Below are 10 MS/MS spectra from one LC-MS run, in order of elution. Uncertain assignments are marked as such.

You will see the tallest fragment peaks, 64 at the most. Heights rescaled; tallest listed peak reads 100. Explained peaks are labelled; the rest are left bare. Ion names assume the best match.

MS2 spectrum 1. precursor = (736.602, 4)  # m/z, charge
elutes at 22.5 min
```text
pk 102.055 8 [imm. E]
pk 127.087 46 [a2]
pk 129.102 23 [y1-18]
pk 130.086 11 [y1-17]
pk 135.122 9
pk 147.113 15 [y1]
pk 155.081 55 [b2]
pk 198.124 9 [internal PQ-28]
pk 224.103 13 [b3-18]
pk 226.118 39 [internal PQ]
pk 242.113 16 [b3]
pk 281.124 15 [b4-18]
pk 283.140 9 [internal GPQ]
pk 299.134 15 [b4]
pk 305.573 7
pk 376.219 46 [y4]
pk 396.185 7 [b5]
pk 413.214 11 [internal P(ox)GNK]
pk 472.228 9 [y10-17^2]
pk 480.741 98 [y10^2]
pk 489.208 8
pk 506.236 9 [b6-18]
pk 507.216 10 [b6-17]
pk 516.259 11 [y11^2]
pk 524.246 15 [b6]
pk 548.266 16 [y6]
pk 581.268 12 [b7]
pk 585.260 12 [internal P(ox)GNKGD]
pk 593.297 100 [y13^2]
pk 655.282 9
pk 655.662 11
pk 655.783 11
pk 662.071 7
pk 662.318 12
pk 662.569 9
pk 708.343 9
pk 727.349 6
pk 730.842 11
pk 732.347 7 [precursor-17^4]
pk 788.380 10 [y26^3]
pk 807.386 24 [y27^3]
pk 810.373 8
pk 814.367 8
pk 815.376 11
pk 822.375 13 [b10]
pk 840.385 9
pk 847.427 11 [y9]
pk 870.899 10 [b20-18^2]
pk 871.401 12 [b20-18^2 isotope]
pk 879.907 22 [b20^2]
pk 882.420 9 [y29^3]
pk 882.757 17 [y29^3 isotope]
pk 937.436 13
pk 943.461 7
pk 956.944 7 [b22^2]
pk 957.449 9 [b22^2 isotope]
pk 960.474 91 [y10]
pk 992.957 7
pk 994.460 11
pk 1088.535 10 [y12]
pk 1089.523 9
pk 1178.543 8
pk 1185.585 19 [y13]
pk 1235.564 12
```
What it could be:
* GPSGPQGPSGPP(ox)GPKGNSGEPGAP(ox)GNKGDTGAK: likely, 65%
Precursor neutral mass: 2942.379 Da

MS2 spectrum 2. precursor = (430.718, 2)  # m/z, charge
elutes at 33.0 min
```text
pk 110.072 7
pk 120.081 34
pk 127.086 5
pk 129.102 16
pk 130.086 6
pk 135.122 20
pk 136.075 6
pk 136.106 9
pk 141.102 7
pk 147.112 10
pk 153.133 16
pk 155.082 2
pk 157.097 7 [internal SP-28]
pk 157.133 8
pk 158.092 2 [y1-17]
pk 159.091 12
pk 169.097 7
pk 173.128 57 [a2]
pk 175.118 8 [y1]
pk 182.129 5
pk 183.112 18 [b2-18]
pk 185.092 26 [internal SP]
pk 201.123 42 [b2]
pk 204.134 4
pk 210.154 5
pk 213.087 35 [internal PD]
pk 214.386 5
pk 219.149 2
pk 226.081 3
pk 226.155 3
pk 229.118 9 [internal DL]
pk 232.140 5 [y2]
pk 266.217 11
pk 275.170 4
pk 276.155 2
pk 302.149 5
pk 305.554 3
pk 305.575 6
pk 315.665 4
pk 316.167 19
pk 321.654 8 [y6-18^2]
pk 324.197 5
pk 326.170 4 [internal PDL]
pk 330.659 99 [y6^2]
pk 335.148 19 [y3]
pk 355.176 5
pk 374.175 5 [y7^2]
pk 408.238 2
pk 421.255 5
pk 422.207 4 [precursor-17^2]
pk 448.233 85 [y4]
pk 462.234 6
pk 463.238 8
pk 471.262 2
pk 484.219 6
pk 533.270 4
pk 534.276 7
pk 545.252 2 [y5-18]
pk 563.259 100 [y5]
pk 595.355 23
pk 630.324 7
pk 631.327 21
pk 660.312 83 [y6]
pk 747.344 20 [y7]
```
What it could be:
* ISPDLCGR: near certain, 99%
Bond coverage: 7 of 7; From protein: Fibrillin-1 (Fbn1, Q61554); Precursor neutral mass: 859.421 Da; Order not fixed by the main ion series: none

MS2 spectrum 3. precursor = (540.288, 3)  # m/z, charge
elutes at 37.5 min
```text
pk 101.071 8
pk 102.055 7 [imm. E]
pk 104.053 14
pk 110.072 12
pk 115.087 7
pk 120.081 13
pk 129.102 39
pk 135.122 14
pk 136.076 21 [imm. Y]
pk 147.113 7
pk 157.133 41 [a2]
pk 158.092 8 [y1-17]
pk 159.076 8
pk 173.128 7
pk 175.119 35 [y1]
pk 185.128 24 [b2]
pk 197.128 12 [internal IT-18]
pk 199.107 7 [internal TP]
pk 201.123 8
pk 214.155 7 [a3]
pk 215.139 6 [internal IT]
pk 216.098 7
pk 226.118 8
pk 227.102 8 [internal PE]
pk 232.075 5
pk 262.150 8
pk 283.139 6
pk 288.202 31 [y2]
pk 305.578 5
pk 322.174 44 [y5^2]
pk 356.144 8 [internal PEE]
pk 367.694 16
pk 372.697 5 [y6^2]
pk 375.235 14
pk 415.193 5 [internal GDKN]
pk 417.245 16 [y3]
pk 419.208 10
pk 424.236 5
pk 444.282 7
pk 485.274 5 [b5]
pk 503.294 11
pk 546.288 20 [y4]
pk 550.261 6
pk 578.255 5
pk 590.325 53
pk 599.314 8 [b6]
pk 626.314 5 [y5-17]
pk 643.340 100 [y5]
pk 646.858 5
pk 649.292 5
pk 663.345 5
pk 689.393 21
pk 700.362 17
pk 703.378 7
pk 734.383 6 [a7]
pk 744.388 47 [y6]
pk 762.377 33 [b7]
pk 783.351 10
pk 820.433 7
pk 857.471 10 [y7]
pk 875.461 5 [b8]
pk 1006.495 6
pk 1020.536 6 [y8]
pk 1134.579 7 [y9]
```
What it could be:
* LAGDKNYITPEELR: near certain, 99%
Bond coverage: 10 of 13; From protein: Alpha-actinin-3 (Actn3, O88990); Precursor neutral mass: 1617.842 Da; Order not fixed by the main ion series: L1-A2, G3-K5

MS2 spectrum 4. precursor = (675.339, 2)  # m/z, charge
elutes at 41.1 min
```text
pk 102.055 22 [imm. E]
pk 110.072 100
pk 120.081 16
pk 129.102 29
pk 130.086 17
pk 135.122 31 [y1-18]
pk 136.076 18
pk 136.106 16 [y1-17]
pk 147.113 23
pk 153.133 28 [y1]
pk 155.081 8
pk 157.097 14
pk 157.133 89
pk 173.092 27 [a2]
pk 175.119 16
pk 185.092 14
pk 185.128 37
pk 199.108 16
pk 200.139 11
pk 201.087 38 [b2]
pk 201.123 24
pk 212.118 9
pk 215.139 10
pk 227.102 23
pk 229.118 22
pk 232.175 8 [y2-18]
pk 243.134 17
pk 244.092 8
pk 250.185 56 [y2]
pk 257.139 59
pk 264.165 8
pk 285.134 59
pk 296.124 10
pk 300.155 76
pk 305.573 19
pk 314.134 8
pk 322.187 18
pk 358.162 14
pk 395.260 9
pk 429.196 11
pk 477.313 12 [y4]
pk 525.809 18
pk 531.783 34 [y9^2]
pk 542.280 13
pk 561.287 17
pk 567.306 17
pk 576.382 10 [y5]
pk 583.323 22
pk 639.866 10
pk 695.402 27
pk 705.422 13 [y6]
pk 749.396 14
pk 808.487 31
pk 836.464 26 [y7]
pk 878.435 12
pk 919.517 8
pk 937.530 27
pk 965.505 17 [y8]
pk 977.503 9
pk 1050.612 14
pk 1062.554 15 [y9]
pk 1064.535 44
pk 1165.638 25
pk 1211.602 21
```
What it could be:
* AESPEMEVNLPK(+6): near certain, 99%
Bond coverage: 9 of 11; From protein: AHNAK nucleoprotein (Ahnak, E9Q616); Precursor neutral mass: 1348.663 Da; Order not fixed by the main ion series: A1-E2, N9-L10

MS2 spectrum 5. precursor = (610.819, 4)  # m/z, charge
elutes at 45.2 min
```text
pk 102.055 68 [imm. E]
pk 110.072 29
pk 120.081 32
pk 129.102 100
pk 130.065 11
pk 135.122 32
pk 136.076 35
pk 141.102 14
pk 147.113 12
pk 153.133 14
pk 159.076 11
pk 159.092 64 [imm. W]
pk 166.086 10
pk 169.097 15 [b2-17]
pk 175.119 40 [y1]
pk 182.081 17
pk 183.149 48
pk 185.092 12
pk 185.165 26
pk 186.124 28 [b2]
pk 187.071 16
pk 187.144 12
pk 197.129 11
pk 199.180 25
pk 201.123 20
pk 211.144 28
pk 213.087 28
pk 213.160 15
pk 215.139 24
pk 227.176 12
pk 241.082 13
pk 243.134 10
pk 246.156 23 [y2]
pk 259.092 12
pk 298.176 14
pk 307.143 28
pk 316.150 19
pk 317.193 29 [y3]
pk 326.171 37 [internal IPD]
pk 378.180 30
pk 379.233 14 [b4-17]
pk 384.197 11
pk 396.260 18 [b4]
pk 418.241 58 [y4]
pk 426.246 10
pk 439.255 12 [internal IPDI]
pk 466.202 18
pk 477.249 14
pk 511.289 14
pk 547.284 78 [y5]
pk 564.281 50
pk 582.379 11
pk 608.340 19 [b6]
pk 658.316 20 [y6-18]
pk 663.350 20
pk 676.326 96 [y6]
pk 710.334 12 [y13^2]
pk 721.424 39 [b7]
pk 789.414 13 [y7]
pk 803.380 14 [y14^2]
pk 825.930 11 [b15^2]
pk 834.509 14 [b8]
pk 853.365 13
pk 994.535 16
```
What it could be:
* GKPIPDIIWSKDGNELEETAAR isolated at M+1: near certain, 99%
Bond coverage: 13 of 21; From protein: Titin (Ttn, A2ASS6); Precursor neutral mass: 2439.247 Da (M+1 peak); Order not fixed by the main ion series: G1-K2, P3-I4, P5-D6, S10-E15

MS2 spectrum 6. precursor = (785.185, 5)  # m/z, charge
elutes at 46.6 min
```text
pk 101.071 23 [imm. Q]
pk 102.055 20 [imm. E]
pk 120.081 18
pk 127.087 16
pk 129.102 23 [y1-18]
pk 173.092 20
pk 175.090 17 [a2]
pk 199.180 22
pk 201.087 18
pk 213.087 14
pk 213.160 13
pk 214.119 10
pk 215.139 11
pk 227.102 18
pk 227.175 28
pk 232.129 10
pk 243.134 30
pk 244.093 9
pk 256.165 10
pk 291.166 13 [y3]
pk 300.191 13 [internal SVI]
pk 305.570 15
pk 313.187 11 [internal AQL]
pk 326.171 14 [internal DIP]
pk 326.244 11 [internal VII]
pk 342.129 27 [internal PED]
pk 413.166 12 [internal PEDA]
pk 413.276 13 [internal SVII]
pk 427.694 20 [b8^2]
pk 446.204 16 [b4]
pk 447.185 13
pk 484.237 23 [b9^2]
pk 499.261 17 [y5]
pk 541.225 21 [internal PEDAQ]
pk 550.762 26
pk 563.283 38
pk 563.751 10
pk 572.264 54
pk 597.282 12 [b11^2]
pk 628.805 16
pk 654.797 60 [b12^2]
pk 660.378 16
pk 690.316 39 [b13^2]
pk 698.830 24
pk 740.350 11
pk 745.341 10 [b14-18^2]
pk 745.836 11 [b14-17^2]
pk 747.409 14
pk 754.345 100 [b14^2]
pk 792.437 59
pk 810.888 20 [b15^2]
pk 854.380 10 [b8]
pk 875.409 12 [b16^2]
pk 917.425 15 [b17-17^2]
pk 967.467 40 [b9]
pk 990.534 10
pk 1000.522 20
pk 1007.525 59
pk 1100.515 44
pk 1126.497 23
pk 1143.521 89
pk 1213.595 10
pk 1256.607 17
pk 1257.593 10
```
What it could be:
* AMKDGVHDIPEDAQLETAENSSVIIIPEC(cam)TRAHSGK isolated at M+3: likely, 70%
* AMKDGVHDIPEDAQLETAEN(deam)SSVIIIPEC(cam)TRAHSGK isolated at M+2: long shot, 20%
From protein: Titin (Ttn, A2ASS6); Precursor neutral mass: 3920.889 Da (M+3 peak)

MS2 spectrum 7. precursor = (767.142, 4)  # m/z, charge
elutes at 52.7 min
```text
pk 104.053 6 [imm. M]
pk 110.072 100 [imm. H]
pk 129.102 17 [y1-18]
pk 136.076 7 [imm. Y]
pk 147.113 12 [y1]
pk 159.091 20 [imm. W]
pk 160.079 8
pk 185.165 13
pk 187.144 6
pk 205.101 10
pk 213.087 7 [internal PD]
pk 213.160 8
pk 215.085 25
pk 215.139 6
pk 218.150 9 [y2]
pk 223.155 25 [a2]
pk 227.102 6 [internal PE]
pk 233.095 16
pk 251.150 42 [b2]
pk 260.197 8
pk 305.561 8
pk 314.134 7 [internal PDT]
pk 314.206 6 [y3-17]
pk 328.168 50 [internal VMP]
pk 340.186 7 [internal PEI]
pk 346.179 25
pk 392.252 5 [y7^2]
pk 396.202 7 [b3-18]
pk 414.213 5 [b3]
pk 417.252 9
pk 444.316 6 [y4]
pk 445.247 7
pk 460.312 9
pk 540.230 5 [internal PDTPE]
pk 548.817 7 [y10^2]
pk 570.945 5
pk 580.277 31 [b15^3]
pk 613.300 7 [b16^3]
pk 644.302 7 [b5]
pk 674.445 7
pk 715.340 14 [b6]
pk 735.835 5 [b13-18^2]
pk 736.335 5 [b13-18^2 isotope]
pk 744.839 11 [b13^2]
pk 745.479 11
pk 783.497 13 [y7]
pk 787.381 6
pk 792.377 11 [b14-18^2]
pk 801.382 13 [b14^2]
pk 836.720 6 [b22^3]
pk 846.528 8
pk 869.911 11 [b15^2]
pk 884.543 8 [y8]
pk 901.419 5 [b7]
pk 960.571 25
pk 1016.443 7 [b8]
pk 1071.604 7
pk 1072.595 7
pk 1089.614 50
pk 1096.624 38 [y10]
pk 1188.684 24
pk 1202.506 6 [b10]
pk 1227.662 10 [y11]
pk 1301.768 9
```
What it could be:
* HLYTEAWDADKASIHVMPDTPEILLAK isolated at M+1: near certain, 99%
Bond coverage: 18 of 26; From protein: Nebulin (Neb, A0A571BF58); Precursor neutral mass: 3064.539 Da (M+1 peak); Order not fixed by the main ion series: H1-L2, T4-E5, A9-D10, K11-S13, P18-D19, P21-E22

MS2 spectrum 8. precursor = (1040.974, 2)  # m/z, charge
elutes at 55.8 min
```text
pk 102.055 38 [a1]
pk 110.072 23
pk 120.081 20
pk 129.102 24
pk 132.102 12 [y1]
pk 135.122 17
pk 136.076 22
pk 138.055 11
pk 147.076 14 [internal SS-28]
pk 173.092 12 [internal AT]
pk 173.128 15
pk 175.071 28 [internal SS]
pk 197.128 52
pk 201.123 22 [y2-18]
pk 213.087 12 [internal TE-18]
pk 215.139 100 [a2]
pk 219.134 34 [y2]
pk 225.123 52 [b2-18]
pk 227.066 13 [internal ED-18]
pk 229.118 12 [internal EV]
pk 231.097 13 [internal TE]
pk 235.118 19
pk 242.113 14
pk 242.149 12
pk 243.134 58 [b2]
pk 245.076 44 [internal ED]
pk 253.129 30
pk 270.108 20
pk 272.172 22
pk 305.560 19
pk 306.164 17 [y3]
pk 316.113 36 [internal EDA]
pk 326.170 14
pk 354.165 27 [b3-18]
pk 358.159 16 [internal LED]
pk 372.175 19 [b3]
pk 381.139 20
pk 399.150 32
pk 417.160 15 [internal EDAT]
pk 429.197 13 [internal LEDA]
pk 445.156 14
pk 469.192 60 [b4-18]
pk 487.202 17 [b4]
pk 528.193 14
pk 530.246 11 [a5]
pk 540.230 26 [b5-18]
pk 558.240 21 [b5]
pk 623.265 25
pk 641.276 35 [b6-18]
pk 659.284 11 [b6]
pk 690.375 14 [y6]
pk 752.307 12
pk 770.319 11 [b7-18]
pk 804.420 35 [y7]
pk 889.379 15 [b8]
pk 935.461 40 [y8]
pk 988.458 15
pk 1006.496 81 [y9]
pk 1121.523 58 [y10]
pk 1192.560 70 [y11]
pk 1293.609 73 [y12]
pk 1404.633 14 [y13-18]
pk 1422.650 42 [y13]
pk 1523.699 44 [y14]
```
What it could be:
* ELEDATETADAMNREVSSL: near certain, 99%
Bond coverage: 15 of 18; From protein: Myosin-9 (Myh9, Q8VDD5); Precursor neutral mass: 2079.933 Da; Order not fixed by the main ion series: E1-L2, R14-V16

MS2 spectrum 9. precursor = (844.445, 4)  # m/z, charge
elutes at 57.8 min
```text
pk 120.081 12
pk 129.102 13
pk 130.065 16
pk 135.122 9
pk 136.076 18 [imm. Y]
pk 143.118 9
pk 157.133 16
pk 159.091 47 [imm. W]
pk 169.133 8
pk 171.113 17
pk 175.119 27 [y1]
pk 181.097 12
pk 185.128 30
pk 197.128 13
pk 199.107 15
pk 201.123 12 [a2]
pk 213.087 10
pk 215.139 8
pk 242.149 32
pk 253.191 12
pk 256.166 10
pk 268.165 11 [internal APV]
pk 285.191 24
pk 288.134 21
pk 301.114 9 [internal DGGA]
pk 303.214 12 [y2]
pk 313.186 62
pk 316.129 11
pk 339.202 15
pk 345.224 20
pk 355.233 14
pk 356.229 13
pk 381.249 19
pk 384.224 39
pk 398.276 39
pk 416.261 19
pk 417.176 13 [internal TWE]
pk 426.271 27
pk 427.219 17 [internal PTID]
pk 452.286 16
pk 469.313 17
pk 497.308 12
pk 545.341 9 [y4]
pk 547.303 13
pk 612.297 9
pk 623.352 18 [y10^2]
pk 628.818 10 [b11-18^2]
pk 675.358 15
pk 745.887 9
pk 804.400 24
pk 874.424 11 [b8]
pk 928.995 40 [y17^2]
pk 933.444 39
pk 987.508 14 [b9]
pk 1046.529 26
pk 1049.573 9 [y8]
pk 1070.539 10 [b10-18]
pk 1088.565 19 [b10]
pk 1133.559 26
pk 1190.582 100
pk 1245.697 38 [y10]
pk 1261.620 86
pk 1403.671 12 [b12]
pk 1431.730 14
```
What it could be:
* EVSRDSVTITWEIPTIDGGAPVNNYIIEKR isolated at M+2: very likely, 90%
Bond coverage: 10 of 29; From protein: Titin (Ttn, A2ASS6); Precursor neutral mass: 3373.751 Da (M+2 peak); Order not fixed by the main ion series: E1-T8, W11-E12, P14-A20, P21-V22, N23-I26, I27-E28

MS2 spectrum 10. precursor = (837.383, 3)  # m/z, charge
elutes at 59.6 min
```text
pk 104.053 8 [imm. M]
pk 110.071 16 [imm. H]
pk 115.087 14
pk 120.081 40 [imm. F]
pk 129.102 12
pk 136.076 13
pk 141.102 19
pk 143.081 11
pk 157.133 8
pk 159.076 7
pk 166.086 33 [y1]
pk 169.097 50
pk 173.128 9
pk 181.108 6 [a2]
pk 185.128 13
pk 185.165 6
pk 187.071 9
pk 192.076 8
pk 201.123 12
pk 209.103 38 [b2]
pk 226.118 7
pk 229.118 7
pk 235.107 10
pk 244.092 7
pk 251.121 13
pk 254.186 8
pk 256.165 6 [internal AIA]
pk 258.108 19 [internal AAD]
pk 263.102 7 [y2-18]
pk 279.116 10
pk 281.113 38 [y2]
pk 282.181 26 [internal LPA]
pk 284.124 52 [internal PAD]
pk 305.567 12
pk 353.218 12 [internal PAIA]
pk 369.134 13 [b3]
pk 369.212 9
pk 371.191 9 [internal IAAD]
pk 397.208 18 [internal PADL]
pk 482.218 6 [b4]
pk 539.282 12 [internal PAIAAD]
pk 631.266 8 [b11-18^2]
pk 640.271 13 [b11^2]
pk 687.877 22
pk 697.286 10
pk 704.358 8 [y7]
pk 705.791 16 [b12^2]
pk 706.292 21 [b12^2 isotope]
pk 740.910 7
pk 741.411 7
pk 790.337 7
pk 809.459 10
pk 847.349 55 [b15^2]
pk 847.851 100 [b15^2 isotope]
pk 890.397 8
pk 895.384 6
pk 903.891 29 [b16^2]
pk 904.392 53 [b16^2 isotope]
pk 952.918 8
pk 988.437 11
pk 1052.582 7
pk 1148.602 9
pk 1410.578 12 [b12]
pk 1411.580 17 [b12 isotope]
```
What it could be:
* AHC(cam)LSEVEHDTMPADLPAIAADF: very likely, 90%
Bond coverage: 9 of 22; From protein: Albumin (Alb, P07724); Precursor neutral mass: 2509.127 Da; Order not fixed by the main ion series: A1-H2, S5-T11, P13-D15, P17-A21

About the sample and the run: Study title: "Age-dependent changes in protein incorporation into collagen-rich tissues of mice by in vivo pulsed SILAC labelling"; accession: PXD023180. Source species: Mus musculus. Experimental condition: treatment: pulsed SILAC heavy lysine diet. Protease: trypsin. Fragmentation: HCD.